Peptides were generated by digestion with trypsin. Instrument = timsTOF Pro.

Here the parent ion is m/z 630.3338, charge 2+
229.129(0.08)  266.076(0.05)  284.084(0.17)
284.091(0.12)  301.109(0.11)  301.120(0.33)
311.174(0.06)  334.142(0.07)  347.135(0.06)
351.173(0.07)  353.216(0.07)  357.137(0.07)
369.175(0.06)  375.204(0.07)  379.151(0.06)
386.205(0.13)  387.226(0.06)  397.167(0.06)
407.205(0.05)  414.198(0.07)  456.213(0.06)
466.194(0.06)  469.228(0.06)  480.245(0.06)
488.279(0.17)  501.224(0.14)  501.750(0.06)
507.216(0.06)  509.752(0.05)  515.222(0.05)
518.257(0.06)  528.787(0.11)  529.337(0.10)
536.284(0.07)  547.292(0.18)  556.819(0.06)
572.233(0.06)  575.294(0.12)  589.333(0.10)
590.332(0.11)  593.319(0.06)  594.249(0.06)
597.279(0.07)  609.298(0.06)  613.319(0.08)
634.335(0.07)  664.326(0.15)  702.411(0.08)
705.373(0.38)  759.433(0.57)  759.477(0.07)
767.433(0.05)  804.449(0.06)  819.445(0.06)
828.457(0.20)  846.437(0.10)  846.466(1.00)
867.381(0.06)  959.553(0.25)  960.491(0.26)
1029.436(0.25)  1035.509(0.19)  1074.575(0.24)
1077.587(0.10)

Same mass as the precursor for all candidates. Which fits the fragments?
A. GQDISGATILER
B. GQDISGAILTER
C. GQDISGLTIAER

C

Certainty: firm, 99%
Matched peaks:
- 284.091: b3-NH3
- 301.120: b3
- 375.204: y3
- 386.205: a4
- 397.167: b4-NH3
- 414.198: b4
- 488.279: y4
- 501.224: b5
- 528.787: y10-H2O++
- 589.333: y5
- 593.319: y11-NH3++
- 702.411: y6
- 759.433: y7
- 828.457: y8-H2O
- 846.466: y8
- 959.553: y9
- 1074.575: y10